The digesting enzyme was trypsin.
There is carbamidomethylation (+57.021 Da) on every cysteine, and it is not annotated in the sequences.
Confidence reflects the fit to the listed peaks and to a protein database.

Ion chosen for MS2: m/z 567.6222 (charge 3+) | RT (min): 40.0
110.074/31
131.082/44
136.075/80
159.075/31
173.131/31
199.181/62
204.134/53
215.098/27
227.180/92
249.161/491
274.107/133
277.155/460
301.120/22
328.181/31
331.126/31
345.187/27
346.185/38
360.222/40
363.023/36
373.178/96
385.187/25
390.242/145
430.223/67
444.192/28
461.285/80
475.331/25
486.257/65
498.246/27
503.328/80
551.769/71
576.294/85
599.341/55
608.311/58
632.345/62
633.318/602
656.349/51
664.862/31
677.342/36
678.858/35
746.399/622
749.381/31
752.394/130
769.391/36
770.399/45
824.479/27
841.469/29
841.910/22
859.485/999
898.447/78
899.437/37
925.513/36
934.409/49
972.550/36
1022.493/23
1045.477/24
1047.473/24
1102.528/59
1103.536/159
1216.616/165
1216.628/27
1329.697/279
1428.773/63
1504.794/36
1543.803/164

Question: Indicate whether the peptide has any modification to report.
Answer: Negative.

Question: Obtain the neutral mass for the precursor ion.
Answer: Take the m/z, subtract 1.00728, multiply what remains by 3, and you get 1699.845 Da.

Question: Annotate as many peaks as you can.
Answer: 632.345 -> y6+ | 769.391 -> y7+ +H | 385.187 -> y7++ | 898.447 -> y8+ +E | 1045.477 -> y9+ +F | 1102.528 -> y10+ +G | 551.769 -> y10++ | 608.311 -> y11++ +I | 664.862 -> y12++ +I | 159.075 -> b2+ +SA | 274.107 -> b3+ +D | 373.178 -> b4+ +V | 486.257 -> b5+ +I | 599.341 -> b6+ +I | 656.349 -> b7+ +G | 752.394 -> y7-NH3+ | 131.082 -> a2+ | 110.074 -> imm H | 899.437 -> y8+ M+1

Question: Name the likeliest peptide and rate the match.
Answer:
#1 SADVIIGFEHGTAVER | 0.99

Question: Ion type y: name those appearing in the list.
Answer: y6, y7, y8, y9, y10, y11 and y12.

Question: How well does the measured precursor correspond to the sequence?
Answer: We calculate m/z 567.6249, so the error is -4.8 ppm.